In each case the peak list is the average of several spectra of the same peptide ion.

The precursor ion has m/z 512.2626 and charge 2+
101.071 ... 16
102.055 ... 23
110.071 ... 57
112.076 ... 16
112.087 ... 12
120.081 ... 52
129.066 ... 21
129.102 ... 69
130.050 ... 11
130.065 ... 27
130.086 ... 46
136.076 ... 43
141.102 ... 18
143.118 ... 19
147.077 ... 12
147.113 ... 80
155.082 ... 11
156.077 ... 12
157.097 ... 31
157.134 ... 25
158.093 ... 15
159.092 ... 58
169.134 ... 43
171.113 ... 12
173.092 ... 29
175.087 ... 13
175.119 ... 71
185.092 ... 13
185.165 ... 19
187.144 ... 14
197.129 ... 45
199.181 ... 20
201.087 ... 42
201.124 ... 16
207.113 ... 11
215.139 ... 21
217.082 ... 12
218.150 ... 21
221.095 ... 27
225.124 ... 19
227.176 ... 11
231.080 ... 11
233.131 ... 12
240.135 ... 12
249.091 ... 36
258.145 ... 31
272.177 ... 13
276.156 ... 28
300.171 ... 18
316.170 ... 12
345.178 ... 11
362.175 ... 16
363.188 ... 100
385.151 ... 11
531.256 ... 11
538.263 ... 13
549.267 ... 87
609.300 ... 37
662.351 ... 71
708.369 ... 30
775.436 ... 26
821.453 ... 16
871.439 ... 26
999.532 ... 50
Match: M[Oxidation]TILWSEK
Probability: 99%
Modifications: oxidation on M1
Chemical formula: C46H74N10O14S
Backbone bonds with an ion: 6 of 7
Source protein: Formate acetyltransferase 1 (pflB, P09373)
Taxon: Escherichia coli
Order not shown by the fragments: M1-T2
Fragment matches: 363.188 (y3), 549.267 (y4), 147.113 (y1), 662.351 (y5), 129.102 (y1-H2O), 159.092 (imm(W)), 130.086 (y1-NH3), 249.091 (b2), 258.145 (y2-H2O), 276.156 (y2), 221.095 (a2), 775.436 (y6), 102.055 (imm(E)), 362.175 (b3), 185.092 (b2-CH4SO), 345.178 (y3-H2O), 531.256 (y4-H2O), 231.080 (b2-H2O)

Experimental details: The sample originates from Escherichia coli. These are HCD spectra.